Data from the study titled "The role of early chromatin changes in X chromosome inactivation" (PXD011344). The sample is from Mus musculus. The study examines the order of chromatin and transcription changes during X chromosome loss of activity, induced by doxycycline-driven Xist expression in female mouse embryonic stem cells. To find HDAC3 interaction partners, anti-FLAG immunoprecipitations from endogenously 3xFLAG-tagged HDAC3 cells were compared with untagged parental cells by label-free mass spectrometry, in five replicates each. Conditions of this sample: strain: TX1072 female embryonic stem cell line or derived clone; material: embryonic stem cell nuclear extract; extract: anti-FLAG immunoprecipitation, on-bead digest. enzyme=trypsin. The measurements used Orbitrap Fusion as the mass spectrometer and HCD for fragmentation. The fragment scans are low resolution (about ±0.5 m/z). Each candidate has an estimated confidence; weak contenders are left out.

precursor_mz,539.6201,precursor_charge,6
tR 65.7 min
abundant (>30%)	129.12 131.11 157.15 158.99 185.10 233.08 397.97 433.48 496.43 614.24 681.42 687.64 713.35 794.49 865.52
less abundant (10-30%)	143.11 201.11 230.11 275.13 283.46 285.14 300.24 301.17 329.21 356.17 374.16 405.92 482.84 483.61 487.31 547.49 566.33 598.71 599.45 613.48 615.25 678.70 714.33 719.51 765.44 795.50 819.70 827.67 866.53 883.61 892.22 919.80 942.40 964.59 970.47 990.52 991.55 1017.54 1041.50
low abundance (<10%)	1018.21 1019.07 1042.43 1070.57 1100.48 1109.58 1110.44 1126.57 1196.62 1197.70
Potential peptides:
1. SAASGIPYHSEVPVSLKEAICEVALDYKKK [very strong, 99%]
Mass error: -2.5 ppm; Cleavages seen: 16 of 29; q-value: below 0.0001; Neutral mass: 3231.677 Da; Order not fixed by the main ion series: S1-A2, S4-G5, P7-E11, P13-V14, S15-L16, K17-I20, Y27-K28
Explained peaks:
| m/z | ion |
|---|---|
| 129.12 | y1-18 |
| 131.11 | a2 |
| 158.99 | b2 |
| 230.11 | b3 |
| 275.13 | y2 |
| 356.17 | b5-18 |
| 374.16 | b5 |
| 397.97 | y6^2 |
| 433.48 | y7^2 |
| 482.84 | y8^2 |
| 487.31 | b6 |
| 547.49 | y9^2 |
| 566.33 | y4 |
| 613.48 | y16^3 |
| 681.42 | y5 |
| 794.49 | y6 |
| 795.50 | y6 iso1 |
| 819.70 | y14^2 |
| 865.52 | y7 |
| 866.53 | y7 iso1 |
| 919.80 | y16^2 |
| 964.59 | y8 |
| 1017.54 | y18^2 |
| 1070.57 | b21^2 |
| 1100.48 | b11 |
| 1196.62 | y10 |